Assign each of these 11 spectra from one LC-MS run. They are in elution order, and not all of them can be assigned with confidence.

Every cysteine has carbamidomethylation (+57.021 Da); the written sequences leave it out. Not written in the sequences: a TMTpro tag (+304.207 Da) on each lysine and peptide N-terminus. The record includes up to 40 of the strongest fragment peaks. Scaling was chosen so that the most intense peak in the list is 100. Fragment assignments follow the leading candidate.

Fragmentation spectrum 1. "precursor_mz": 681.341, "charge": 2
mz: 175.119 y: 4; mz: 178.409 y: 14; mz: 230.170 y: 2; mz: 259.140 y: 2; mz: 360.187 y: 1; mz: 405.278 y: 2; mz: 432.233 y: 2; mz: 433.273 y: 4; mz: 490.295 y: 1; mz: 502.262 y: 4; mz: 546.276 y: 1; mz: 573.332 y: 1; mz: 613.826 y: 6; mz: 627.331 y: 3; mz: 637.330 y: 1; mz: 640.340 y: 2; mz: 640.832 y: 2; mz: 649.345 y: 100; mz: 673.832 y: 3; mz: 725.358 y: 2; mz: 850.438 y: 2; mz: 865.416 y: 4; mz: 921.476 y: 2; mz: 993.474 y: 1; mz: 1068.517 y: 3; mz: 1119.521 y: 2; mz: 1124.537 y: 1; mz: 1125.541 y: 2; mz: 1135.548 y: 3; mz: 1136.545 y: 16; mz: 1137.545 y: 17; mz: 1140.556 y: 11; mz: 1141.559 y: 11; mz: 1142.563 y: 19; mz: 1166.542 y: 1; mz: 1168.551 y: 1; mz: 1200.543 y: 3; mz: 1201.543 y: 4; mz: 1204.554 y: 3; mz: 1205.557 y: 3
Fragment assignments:
* 175.119 = y1 +R
* 725.358 = y6
* 433.273 = b1 +Q
* 490.295 = b2 +G
* 637.330 = b3 +M(+15.99)
* 259.140 = y2-NH3
* 360.187 = y3-NH3
* 865.416 = y8-CH4SO
* 573.332 = b3-CH4SO
* 850.438 = b5-CH4SO
* 921.476 = b6-CH4SO
* 1068.517 = b7-H2O
* 405.278 = a1
* 649.345 = parent-CH4SO^2
Leading candidate: QGM(+15.99)YNATTR (low)

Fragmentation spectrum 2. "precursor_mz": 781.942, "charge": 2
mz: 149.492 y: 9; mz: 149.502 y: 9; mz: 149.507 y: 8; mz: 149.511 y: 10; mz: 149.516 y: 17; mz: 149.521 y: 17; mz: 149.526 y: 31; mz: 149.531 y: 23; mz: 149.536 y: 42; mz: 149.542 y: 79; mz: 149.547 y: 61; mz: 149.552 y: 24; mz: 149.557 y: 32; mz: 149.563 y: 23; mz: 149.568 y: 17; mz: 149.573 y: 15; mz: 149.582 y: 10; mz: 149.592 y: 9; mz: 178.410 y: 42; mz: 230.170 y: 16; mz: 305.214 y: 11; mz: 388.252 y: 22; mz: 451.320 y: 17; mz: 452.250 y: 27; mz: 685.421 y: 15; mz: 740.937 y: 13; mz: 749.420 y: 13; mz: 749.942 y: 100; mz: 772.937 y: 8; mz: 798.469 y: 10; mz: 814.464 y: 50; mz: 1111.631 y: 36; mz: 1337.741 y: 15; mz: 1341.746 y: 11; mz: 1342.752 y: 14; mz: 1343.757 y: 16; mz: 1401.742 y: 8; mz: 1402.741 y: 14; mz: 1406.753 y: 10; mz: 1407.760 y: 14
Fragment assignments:
* 451.320 = y1 +K
* 814.464 = y4 +P(+15.99)SY
* 1111.631 = y7 +PSL
* 452.250 = b1 +M(+15.99)
* 749.420 = b4 +PSL
* 685.421 = b4-CH4SO
* 798.469 = b5-CH4SO
* 749.942 = parent-CH4SO^2
* 772.937 = parent-H2O^2
* 305.214 = cleaved tag
Leading candidate: M(+15.99)PSLP(+15.99)SYK (very low)

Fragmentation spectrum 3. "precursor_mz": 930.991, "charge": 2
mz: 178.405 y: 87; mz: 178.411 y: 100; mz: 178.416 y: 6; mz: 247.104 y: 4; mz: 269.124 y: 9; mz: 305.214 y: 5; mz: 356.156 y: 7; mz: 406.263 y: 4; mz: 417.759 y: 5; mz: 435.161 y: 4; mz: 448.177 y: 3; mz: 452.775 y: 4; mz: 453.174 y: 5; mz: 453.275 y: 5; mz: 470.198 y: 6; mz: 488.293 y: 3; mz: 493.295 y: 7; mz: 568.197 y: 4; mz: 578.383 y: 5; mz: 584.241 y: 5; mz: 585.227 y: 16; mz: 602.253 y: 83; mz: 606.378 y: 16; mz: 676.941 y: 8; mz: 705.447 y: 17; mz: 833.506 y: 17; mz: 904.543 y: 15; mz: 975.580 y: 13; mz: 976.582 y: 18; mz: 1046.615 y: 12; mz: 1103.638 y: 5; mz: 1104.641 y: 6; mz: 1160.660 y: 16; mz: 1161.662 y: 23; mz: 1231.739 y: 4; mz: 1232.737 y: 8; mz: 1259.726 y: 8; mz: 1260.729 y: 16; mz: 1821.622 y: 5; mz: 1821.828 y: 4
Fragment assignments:
* 247.104 = y2 +NN
* 448.177 = y5 +GGS
* 602.253 = y7 +PG
* 406.263 = b1 +T
* 493.295 = b2 +S
* 606.378 = b3 +I
* 705.447 = b4 +V
* 833.506 = b5 +Q
* 904.543 = b6 +A
* 975.580 = b7 +A
* 1046.615 = b8 +A
* 1103.638 = b9 +G
* 1160.660 = b10 +G
* 1259.726 = b11 +V
* 584.241 = y7-H2O
* 585.227 = y7-NH3
* 578.383 = a3
* 1231.739 = a11
* 269.124 = int PGGG
* 356.156 = int PGGGS
* 470.198 = int PGGGSN
* 305.214 = cleaved tag
* 1104.641 = b9 iso1
* 1161.662 = b10 iso1
Leading candidate: TSIVQAAAGGVPGGGSNN (high)
Modifications: only the fixed ones | Formula: C71[13C]7H130N22[15N]2O28 | Cleavages seen: 13 of 17

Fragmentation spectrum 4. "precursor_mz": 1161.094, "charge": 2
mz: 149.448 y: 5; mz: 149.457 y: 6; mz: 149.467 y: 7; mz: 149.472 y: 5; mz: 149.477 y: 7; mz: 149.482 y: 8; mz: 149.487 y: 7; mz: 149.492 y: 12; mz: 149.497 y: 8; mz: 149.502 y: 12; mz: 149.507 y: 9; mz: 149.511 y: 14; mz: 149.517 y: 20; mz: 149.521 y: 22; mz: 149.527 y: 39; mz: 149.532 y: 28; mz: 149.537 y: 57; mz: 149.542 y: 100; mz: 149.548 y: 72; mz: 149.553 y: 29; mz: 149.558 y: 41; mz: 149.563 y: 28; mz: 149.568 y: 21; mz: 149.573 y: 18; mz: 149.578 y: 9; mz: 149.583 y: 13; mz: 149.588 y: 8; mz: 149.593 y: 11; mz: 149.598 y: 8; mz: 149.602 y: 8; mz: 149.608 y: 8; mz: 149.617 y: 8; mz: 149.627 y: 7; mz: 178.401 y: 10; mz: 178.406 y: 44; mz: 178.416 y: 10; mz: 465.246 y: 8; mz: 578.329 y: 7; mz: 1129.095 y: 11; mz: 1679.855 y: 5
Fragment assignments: -
Leading candidate: no reliable match

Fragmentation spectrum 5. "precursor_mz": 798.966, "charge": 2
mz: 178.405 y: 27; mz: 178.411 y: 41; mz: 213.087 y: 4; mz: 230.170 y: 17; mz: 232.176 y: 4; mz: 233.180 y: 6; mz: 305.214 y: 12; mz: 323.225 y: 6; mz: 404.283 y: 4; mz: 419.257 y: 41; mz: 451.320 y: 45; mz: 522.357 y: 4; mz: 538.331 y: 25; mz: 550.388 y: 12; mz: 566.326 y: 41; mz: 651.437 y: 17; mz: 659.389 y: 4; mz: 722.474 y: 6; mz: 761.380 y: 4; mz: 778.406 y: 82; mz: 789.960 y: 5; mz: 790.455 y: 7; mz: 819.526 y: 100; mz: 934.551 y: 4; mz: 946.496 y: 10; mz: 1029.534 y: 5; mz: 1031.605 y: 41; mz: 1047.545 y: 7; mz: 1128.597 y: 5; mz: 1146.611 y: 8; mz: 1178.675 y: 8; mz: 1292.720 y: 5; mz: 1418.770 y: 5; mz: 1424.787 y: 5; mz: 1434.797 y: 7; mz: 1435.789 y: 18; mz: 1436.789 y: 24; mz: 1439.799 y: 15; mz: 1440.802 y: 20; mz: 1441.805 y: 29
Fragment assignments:
* 451.320 = y1 +K
* 550.388 = y2 +V
* 651.437 = y3 +T
* 722.474 = y4 +A
* 819.526 = y5 +P
* 934.551 = y6 +D
* 1031.605 = y7 +P
* 1178.675 = y8 +F
* 419.257 = b1 +N
* 566.326 = b2 +F
* 778.406 = b4 +PD
* 946.496 = b6 +PA
* 1047.545 = b7 +T
* 1146.611 = b8 +V
* 761.380 = b4-NH3
* 1029.534 = b7-H2O
* 1128.597 = b8-H2O
* 538.331 = a2
* 789.960 = parent-H2O^2
* 790.455 = parent-NH3^2
* 213.087 = int PD
* 305.214 = cleaved tag
Leading candidate: NFPDPATVK (high)
Modifications: only the fixed ones | Formula: C61[13C]14H119N13[15N]4O20 | Cleavages seen: 8 of 8

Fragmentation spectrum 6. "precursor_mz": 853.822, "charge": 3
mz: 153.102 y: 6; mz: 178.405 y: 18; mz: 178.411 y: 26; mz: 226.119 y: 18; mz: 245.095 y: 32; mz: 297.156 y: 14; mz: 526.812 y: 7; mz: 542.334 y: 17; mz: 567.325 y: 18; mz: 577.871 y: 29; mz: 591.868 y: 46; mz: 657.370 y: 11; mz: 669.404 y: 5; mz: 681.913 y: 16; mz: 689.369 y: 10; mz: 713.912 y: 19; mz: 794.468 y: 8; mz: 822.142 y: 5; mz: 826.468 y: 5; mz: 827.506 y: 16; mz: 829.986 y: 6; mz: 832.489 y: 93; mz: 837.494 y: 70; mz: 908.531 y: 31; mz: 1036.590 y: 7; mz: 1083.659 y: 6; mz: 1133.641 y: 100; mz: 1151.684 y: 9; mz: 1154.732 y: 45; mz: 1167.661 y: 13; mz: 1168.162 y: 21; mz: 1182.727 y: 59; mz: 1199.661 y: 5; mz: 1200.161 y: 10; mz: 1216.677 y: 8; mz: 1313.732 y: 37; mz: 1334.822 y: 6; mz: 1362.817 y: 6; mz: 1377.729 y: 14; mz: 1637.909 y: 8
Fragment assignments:
* 669.404 = y7
* 837.494 = y9 +PA
* 908.531 = y10 +A
* 1036.590 = y11 +Q
* 1133.641 = y12 +P
* 567.325 = y12^2
* 1377.729 = y14 +PM(+15.99)
* 689.369 = y14^2
* 1083.659 = b9
* 542.334 = b9^2
* 1182.727 = b10 +V
* 591.868 = b10^2
* 713.912 = b12^2 +PM(+15.99)
* 826.468 = b14^2 +PQ
* 1216.677 = y13-CH4SO
* 1313.732 = y14-CH4SO
* 657.370 = y14-CH4SO^2
* 1637.909 = y18-CH4SO
* 1362.817 = b12-CH4SO
* 1154.732 = a10
* 832.489 = parent-CH4SO^3
* 226.119 = int PQ
* 245.095 = int PM(+15.99)
* 297.156 = int PQA
Leading candidate: AAGR(+28.03)GIPAGVPM(+15.99)PQAPAGLAGPVR (very low)

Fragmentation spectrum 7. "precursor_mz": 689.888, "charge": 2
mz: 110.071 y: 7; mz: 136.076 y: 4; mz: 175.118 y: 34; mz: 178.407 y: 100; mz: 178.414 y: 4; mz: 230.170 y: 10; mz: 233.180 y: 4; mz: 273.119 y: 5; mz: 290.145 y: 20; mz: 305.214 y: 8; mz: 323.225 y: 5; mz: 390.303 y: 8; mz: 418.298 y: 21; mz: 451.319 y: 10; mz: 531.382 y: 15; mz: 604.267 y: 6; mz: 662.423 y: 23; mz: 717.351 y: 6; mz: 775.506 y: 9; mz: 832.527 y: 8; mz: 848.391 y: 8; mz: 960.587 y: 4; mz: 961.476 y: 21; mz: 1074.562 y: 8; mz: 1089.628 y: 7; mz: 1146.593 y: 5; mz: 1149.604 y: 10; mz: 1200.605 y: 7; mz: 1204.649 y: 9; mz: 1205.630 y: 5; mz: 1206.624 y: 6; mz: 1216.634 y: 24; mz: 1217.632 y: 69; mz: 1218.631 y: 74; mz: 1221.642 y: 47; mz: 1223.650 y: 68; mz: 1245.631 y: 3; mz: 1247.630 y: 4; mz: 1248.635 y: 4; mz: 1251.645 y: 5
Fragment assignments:
* 175.118 = y1 +R
* 290.145 = y2 +D
* 604.267 = y5 +GQE
* 717.351 = y6 +L
* 848.391 = y7 +M
* 961.476 = y8 +L
* 418.298 = b1 +L
* 531.382 = b2 +L
* 662.423 = b3 +M
* 775.506 = b4 +L
* 832.527 = b5 +G
* 960.587 = b6 +Q
* 1089.628 = b7 +E
* 1204.649 = b8 +D
* 273.119 = y2-NH3
* 390.303 = a1
* 305.214 = cleaved tag
Leading candidate: LLMLGQEDR (high)
Modifications: only the fixed ones | Formula: C53[13C]7H104N14[15N]2O18S | Cleavages seen: 8 of 8

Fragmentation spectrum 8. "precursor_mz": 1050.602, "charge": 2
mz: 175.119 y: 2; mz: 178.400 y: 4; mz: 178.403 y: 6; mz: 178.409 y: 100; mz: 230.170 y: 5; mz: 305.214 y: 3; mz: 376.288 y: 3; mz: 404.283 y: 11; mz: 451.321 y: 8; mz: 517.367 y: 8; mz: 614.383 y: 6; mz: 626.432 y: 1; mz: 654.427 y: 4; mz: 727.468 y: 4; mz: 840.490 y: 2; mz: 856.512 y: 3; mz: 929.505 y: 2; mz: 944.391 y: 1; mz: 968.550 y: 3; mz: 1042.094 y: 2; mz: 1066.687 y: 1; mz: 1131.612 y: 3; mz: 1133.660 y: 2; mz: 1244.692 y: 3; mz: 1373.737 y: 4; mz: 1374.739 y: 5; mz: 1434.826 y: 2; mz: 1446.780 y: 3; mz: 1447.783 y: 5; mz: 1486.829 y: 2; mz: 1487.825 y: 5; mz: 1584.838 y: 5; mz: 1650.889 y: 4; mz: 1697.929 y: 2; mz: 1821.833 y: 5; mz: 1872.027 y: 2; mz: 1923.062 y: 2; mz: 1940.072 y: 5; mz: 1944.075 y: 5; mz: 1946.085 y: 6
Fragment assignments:
* 451.321 = y1 +K
* 614.383 = y2 +Y
* 727.468 = y3 +L
* 856.512 = y4 +E
* 1446.780 = y9
* 404.283 = b1 +V
* 517.367 = b2 +L
* 654.427 = b3 +H
* 840.490 = b5 +GE
* 968.550 = b6 +Q
* 1131.612 = b7 +Y
* 1244.692 = b8 +L
* 1373.737 = b9 +E
* 1486.829 = b10 +L
* 376.288 = a1
* 626.432 = a3
* 1042.094 = parent-NH3^2
* 305.214 = cleaved tag
* 1374.739 = b9 iso1
* 1447.783 = y9 iso1
Leading candidate: VLHGEQYLELYK (high)
Modifications: only the fixed ones | Formula: C86[13C]14H156N18[15N]4O26 | Cleavages seen: 10 of 11

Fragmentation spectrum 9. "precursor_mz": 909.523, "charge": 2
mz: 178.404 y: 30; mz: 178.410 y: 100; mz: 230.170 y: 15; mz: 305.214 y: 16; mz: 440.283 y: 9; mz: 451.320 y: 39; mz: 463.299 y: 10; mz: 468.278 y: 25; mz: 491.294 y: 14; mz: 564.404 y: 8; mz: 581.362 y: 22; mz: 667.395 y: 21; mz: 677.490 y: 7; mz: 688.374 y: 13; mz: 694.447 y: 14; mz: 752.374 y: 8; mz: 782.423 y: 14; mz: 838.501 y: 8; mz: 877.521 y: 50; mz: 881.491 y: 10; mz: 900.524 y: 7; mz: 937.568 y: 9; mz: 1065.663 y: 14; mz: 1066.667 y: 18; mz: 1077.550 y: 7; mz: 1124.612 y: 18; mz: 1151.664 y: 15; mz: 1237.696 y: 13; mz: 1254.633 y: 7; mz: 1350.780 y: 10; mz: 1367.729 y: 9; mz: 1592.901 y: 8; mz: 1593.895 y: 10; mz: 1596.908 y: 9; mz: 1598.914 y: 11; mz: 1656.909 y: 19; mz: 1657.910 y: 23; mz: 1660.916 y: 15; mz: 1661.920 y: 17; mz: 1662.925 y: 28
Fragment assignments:
* 451.320 = y1 +K
* 667.395 = y3 +SE
* 782.423 = y4 +D
* 881.491 = y5 +V
* 1124.612 = y8 +GSV
* 1237.696 = y9 +L
* 1350.780 = y10 +I
* 468.278 = b1 +Y
* 581.362 = b2 +I
* 694.447 = b3 +L
* 838.501 = b5 +GS
* 937.568 = b6 +V
* 1151.664 = b8 +VD
* 1367.729 = b10 +SE
* 440.283 = a1
* 900.524 = parent-H2O^2
* 305.214 = cleaved tag
Leading candidate: YILGSVVDSEK (fairly high)
Modifications: only the fixed ones | Formula: C70[13C]14H138N14[15N]4O25 | Cleavages seen: 8 of 10

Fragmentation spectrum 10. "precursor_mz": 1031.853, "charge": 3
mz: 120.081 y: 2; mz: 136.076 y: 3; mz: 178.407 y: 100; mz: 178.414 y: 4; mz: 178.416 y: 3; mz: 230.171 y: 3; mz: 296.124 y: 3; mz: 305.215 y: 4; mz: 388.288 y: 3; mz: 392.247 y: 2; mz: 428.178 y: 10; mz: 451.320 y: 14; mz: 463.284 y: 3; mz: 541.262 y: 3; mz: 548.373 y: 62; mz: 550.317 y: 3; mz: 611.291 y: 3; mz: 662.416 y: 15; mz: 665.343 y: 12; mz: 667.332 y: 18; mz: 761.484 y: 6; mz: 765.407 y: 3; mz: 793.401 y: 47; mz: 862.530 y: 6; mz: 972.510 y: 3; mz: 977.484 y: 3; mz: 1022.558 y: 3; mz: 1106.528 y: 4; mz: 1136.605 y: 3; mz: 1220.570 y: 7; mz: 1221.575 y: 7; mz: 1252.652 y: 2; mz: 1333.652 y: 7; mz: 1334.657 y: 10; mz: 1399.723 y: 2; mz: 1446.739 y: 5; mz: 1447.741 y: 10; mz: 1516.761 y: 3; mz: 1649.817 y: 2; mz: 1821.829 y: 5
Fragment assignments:
* 451.320 = y1 +K
* 548.373 = y2 +P
* 662.416 = y3 +N
* 761.484 = y4 +V
* 862.530 = y5 +T
* 1022.558 = y6 +C
* 1136.605 = y7 +N
* 392.247 = b1 +S
* 463.284 = b2 +A
* 550.317 = b3 +S
* 665.343 = b4 +D
* 793.401 = b5 +Q
* 977.484 = b7 +PS
* 1106.528 = b8 +E
* 1220.570 = b9 +N
* 1333.652 = b10 +L
* 1446.739 = b11 +I
* 765.407 = a5
* 428.178 = int SDQP
* 541.262 = int PSENL
* 120.081 = imm. F
* 136.076 = imm. Y
* 305.215 = cleaved tag
* 1221.575 = b9 iso1
* 1334.657 = b10 iso1
Leading candidate: SASDQPSENLISYFNNCTVNPK (high)
Modifications: only the fixed ones | Formula: C121[13C]14H211N31[15N]4O45S | Cleavages seen: 17 of 21

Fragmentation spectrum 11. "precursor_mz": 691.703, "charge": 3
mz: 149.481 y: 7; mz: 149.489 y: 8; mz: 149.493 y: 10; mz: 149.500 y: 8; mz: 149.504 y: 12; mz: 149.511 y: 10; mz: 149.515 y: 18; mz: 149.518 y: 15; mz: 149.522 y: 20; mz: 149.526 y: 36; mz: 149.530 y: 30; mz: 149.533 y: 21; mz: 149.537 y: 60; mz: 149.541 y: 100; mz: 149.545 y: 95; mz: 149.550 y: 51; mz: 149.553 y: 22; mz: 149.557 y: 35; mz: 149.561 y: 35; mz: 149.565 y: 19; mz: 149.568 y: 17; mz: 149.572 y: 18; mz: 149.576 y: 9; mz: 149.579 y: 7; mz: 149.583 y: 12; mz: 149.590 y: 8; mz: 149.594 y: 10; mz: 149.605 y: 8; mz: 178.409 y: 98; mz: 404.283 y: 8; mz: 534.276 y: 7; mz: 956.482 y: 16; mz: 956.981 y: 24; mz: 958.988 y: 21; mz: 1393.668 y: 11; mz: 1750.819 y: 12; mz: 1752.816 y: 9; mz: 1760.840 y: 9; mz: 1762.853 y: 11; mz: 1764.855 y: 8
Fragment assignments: -
Leading candidate: no peptide assigned

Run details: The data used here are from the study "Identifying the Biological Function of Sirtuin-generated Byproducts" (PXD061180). Sample from Homo sapiens. Conditions of this sample: strain: HCT116; material: cell lysate; extract: soluble fraction after 48-58 °C heat gradient; multiplexed treatments: water control, O-acetyl-ADP-ribose, ADP-ribose, nicotinamide, NAD, AMP (1 mM each). The digesting enzyme was trypsin. Note that the data were acquired on Orbitrap Fusion Lumos with HCD fragmentation.